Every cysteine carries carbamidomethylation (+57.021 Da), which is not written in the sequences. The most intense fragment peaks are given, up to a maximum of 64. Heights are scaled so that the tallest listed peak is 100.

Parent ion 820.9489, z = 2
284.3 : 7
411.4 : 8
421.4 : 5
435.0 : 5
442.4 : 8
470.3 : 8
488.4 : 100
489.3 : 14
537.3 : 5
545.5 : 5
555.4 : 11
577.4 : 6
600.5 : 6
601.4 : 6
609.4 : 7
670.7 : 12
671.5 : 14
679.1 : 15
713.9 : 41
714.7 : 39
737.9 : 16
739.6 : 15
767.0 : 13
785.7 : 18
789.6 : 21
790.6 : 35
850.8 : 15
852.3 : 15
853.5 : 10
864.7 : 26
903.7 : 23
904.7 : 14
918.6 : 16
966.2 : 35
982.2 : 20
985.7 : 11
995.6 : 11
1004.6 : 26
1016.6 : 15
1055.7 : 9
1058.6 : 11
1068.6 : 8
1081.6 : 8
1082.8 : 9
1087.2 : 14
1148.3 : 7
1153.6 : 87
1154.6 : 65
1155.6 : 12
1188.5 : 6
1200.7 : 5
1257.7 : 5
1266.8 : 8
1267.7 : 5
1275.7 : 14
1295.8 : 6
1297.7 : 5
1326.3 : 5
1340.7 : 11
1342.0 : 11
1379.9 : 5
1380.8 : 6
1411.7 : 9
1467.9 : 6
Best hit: VIAPWREWDLLSR
P(correct): 99%
Alternatives: none
Elemental formula: C77H117N21O19; Calculated mass: 1639.8835 Da; Mass error: -0.1 ppm; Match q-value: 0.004; Precursor neutral mass: 1639.883 Da; Order not fixed by the main ion series: V1-A3, P4-R6, W8-D9, S12-R13
Annotated peaks: 284.3 = b_3+, 470.3 = y_4-H2O+, 488.4 = y_4+, 489.3 = y_4+ M+1, 577.4 = b_9++, 789.6 = y_6+, 852.3 = b_7+, 853.5 = b_7+ M+1, 918.6 = y_7+, 1153.6 = b_9+, 1154.6 = b_9+ M+1, 1266.8 = b_10+, 1267.7 = b_10+ M+1, 1340.7 = y_10-NH3+, 1379.9 = b_11+, 1411.7 = y_11-NH3+

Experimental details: The enzyme used for digestion was trypsin. Measurements were performed with LTQ Orbitrap Velos as the instrument. Fragments were measured at unit resolution, so match them within 0.5 m/z.